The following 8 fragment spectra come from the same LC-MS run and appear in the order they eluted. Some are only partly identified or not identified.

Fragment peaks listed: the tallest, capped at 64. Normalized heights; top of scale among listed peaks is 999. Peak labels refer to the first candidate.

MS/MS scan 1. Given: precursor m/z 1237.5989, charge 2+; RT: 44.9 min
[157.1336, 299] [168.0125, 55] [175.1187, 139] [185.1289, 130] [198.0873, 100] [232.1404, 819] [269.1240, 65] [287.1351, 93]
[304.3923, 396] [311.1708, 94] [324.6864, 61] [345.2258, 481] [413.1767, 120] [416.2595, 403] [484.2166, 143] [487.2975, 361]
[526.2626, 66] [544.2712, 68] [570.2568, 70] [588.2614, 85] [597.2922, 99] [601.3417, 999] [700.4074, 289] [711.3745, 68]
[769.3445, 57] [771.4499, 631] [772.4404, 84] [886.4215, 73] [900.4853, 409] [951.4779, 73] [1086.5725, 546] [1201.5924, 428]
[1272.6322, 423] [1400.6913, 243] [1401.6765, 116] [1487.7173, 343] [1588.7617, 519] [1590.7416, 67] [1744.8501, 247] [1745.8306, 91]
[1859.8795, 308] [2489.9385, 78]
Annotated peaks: 175.1187 is y1 | 232.1404 is y2 | 345.2258 is y3 | 416.2595 is y4 | 487.2975 is y5 | 601.3417 is y6 | 700.4074 is y7 | 771.4499 is y8 | 900.4853 is y9 | 1086.5725 is y10 | 1201.5924 is y11 | 1272.6322 is y12 | 1400.6913 is y13 | 1487.7173 is y14 | 1588.7617 is y15 | 1744.8501 is y17 | 1859.8795 is y18 | 185.1289 is b2 | 544.2712 is b7 | 886.4215 is b11 | 311.1708 is b4-H2O | 526.2626 is b7-H2O | 597.2922 is b8-H2O | 769.3445 is b10-H2O | 157.1336 is a2 | 269.1240 is SQA-H2O internal | 287.1351 is SQA internal
Match: AIGSASGAN(+0.98)GVTSQADWEAVNAALGR
Confidence in the match: 90%
Molecular formula: C103H164N32O39

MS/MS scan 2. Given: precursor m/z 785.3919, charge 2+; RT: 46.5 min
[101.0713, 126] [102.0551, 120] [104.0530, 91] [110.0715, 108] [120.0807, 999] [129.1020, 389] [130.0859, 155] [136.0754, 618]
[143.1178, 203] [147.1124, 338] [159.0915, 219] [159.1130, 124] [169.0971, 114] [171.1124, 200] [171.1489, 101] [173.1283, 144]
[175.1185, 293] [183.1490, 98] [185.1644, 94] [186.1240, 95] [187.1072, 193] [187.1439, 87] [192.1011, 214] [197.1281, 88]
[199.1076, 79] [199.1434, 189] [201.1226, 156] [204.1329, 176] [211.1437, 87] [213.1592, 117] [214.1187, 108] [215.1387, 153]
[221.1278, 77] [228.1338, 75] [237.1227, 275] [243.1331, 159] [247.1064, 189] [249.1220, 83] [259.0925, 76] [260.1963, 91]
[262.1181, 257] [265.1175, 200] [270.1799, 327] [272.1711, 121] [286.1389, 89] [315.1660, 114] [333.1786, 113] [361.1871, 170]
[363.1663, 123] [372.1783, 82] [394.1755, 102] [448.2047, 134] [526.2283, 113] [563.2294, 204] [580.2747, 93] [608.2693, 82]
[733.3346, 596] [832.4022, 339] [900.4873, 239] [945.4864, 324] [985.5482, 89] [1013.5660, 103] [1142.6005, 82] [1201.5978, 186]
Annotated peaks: 147.1124 is y1 | 204.1329 is y2 | 333.1786 is y3 | 448.2047 is y4 | 563.2294 is y5 | 733.3346 is y7 | 832.4022 is y8 | 945.4864 is y9 | 265.1175 is b2 | 526.2283 is b4 | 129.1020 is y1-H2O | 130.0859 is y1-NH3 | 186.1240 is y2-H2O | 187.1072 is y2-NH3 | 315.1660 is y3-H2O | 247.1064 is b2-H2O | 394.1755 is b3-H2O | 608.2693 is b5-NH3 | 237.1227 is a2 | 143.1178 is GI-CO internal | 171.1124 is GI internal | 185.1644 is VL-CO internal | 213.1592 is VL internal | 214.1187 is NV internal | 221.1278 is TF-CO internal | 249.1220 is TF internal | 262.1181 is FN internal | 270.1799 is LVG internal | 286.1389 is GID internal | 361.1871 is FNV internal | 363.1663 is TFN internal | 102.0551 is Imm-E | 120.0807 is Imm-F | 136.0754 is Imm-Y
Match: YTFNVLVGIDDEGK
Confidence in the match: 99%
Molecular formula: C71H108N16O24

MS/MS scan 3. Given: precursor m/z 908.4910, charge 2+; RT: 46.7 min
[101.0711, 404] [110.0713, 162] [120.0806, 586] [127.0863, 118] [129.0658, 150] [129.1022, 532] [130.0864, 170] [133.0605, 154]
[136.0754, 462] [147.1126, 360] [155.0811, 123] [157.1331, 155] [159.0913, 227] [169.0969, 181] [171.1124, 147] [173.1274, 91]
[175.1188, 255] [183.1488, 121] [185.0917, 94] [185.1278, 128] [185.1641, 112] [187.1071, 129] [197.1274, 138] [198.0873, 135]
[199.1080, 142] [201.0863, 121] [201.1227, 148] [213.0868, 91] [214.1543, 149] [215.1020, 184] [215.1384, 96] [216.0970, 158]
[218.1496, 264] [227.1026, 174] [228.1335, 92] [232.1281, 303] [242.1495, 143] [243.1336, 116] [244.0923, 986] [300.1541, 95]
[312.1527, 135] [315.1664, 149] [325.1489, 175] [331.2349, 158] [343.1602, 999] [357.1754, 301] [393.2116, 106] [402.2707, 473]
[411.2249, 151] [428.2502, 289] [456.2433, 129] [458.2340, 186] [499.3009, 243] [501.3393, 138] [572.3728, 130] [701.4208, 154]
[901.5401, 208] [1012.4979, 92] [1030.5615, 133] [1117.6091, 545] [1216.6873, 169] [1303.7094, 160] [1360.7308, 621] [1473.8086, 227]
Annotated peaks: 147.1126 is y1 | 218.1496 is y2 | 331.2349 is y3 | 402.2707 is y4 | 501.3393 is y5 | 572.3728 is y6 | 701.4208 is y7 | 901.5401 is y9 | 1117.6091 is y11 | 1216.6873 is y12 | 1303.7094 is y13 | 1360.7308 is y14 | 1473.8086 is y15 | 215.1020 is b2 | 343.1602 is b3 | 456.2433 is b4 | 129.1022 is y1-H2O | 130.0864 is y1-NH3 | 201.1227 is y2-NH3 | 325.1489 is b3-H2O | 187.1071 is a2 | 315.1664 is a3 | 428.2502 is a4 | 157.1331 is AL-CO internal | 171.1124 is IG internal | 185.1278 is AL internal | 201.0863 is EA internal | 214.1543 is QI-CO internal | 215.1384 is IE-CO internal | 216.0970 is N(+0.98)Q-CO internal | 242.1495 is QI internal | 243.1336 is IE internal | 244.0923 is N(+0.98)Q internal | 300.1541 is EAV internal | 357.1754 is N(+0.98)QI internal | 101.0711 is Imm-Q
Match: VN(+0.98)QIGSVSESIEAVALAK
Confidence in the match: 98%
Molecular formula: C78H134N20O29

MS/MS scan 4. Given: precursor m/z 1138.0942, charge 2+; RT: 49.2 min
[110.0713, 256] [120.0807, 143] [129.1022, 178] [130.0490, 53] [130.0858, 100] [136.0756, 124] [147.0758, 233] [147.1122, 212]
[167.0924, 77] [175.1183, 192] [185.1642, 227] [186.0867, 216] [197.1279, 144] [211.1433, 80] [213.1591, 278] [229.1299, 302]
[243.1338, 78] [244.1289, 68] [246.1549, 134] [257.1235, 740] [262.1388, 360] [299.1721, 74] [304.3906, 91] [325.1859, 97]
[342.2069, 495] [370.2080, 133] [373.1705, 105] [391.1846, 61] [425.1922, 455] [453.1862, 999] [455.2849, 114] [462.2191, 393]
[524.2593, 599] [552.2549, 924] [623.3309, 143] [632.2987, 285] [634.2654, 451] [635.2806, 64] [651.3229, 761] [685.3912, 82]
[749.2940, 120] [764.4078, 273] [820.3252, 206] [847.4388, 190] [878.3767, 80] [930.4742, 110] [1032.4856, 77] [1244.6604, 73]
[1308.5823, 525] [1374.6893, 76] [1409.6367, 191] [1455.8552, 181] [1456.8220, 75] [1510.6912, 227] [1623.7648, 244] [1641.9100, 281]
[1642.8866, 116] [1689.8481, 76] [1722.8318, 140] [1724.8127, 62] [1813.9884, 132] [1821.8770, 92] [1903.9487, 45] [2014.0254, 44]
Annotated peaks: -
Match: none found

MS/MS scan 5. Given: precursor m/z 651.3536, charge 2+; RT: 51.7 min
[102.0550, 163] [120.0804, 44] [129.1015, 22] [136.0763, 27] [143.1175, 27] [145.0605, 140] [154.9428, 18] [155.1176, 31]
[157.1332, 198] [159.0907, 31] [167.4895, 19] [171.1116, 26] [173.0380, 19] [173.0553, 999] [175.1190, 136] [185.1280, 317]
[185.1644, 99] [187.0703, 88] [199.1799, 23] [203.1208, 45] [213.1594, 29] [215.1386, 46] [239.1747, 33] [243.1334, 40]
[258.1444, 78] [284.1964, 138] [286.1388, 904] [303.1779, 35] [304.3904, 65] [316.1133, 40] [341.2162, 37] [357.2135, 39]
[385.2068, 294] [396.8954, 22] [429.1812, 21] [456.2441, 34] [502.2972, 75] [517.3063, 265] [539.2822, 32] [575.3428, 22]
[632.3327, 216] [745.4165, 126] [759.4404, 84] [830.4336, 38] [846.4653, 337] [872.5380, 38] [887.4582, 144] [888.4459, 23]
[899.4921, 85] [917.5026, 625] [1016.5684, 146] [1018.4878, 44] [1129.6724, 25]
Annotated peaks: 175.1190 is y1 | 303.1779 is y2 | 517.3063 is y4 | 632.3327 is y5 | 745.4165 is y6 | 846.4653 is y7 | 917.5026 is y8 | 1016.5684 is y9 | 173.0553 is b1 | 286.1388 is b2 | 385.2068 is b3 | 456.2441 is b4 | 899.4921 is y8-H2O | 539.2822 is b5-H2O | 145.0605 is a1 | 258.1444 is a2 | 357.2135 is a3 | 143.1175 is VA-CO internal | 171.1116 is VA internal | 185.1644 is LV-CO internal | 213.1594 is LV internal | 215.1386 is TI internal | 284.1964 is LVA internal | 102.0550 is Imm-E
Match: (+43.01)-ELVATIDTLQR
Confidence in the match: 90%
Molecular formula: C55H96N16O20

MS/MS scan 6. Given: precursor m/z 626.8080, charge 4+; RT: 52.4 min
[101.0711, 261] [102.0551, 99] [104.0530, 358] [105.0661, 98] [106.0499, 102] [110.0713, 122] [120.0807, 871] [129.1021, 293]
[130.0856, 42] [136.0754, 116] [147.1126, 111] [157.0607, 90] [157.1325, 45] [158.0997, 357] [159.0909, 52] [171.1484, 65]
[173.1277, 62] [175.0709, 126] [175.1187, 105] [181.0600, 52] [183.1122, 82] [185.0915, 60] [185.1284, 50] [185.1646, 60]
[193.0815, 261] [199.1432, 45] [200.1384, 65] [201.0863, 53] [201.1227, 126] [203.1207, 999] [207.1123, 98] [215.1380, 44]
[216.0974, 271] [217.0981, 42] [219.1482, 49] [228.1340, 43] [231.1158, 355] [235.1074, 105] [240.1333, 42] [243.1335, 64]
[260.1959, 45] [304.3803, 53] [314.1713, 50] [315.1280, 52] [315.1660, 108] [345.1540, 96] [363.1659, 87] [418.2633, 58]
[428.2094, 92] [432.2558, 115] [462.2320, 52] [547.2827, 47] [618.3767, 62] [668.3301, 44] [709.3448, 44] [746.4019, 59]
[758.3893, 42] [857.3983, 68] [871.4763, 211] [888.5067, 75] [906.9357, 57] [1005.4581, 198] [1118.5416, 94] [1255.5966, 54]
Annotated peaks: -
Match: unknown

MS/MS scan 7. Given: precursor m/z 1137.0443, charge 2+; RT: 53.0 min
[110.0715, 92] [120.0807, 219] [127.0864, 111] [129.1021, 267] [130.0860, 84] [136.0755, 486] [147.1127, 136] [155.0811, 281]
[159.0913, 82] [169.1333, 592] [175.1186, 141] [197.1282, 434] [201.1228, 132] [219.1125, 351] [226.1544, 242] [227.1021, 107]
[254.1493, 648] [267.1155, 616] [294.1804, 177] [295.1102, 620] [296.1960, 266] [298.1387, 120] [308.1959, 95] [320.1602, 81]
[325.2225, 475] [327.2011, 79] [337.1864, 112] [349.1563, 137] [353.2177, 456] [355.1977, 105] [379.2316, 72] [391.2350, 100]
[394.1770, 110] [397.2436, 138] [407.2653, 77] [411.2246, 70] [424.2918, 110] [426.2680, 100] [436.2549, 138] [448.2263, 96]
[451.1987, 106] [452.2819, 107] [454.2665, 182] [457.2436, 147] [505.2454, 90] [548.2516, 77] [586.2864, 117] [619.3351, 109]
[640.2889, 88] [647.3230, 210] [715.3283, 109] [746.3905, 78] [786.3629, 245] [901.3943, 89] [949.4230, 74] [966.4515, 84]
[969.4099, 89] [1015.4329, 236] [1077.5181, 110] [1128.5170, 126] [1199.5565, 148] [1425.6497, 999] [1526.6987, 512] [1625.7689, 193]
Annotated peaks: 147.1127 is y1 | 294.1804 is y2 | 457.2436 is y3 | 586.2864 is y4 | 715.3283 is y5 | 786.3629 is y6 | 901.3943 is y7 | 1015.4329 is y8 | 1128.5170 is y9 | 1199.5565 is y10 | 1425.6497 is y12 | 1526.6987 is y13 | 1625.7689 is y14 | 295.1102 is b2 | 394.1770 is b3 | 451.1987 is b4 | 548.2516 is b5 | 647.3230 is b6 | 746.3905 is b7 | 129.1021 is y1-H2O | 130.0860 is y1-NH3 | 267.1155 is a2 | 127.0864 is GP-CO internal | 155.0811 is GP internal | 169.1333 is PV-CO internal | 197.1282 is PV internal | 201.1228 is VT internal | 227.1021 is PE internal | 254.1493 is VGP internal | 296.1960 is PVV internal | 298.1387 is PEA internal | 353.2177 is VGPV internal | 397.2436 is PVVT internal | 411.2246 is PEAI internal | 640.2889 is PEAIND internal | 120.0807 is Imm-F | 136.0755 is Imm-Y
Match: YMVGPVVTPEAINDAEEYFK picked at isotope +1
Confidence in the match: 99%
Molecular formula: C104H154N22O33S

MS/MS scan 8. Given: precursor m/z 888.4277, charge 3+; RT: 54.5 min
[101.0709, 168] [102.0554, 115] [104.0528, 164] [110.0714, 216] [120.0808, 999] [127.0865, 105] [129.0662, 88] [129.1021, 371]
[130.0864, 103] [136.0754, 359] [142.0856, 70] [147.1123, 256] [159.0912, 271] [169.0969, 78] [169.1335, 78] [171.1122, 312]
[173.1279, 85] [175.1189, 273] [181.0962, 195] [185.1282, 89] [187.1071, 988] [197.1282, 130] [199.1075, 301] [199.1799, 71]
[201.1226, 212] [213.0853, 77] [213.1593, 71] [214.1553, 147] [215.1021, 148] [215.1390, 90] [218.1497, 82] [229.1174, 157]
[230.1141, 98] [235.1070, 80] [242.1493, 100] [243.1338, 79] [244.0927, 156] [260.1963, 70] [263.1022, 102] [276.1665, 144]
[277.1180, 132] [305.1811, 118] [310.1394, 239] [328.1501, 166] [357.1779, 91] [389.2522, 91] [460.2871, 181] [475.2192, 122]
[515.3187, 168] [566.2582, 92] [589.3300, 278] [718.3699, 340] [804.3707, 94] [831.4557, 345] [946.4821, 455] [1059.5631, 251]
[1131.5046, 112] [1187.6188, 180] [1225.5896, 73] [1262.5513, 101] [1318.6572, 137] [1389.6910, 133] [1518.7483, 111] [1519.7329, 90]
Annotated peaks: -
Match: no reliable match

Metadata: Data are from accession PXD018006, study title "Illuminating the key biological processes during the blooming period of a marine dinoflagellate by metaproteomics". The sample analysed here came from Prorocentrum donghaiense. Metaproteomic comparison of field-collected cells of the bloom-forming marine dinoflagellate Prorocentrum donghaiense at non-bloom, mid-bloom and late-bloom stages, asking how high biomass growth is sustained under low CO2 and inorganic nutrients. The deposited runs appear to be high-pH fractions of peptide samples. Experimental condition: material: cells (field phytoplankton); setting: coastal sea, dinoflagellate bloom area; extract: tryptic peptides, high-pH reversed-phase fraction. The sample was digested using trypsin. Spectra were recorded on Q Exactive HF using HCD fragmentation.